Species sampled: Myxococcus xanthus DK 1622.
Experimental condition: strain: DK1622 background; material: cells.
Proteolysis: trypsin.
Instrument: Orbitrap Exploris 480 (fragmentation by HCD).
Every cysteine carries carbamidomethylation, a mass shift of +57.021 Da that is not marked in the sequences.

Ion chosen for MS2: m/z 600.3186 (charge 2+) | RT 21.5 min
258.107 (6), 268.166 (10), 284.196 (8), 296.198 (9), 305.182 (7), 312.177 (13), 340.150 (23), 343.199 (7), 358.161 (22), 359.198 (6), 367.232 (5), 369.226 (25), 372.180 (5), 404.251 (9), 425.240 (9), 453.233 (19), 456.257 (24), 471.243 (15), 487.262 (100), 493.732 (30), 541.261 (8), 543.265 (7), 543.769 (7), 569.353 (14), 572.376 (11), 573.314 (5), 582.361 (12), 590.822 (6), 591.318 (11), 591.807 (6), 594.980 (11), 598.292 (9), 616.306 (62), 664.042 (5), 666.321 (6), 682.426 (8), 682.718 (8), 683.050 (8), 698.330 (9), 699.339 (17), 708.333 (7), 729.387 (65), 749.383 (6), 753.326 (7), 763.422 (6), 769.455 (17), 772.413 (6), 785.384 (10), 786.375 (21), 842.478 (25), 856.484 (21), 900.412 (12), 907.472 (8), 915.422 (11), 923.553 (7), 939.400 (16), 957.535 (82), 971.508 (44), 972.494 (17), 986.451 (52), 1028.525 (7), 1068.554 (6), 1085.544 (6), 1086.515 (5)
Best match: EVELLEPASGR - tentative; else EVEILEPASGR - tentative
These differ only by I and L, which have the same mass.
What each peak is (best match): 340.150 (b3-H2O) | 358.161 (b3) | 453.233 (b4-H2O) | 471.243 (b4) | 487.262 (y5) | 591.318 (prec-H2O(2+)) | 591.807 (prec-NH3(2+)) | 598.292 (y6-H2O) | 616.306 (y6) | 729.387 (y7) | 842.478 (y8) | 971.508 (y9)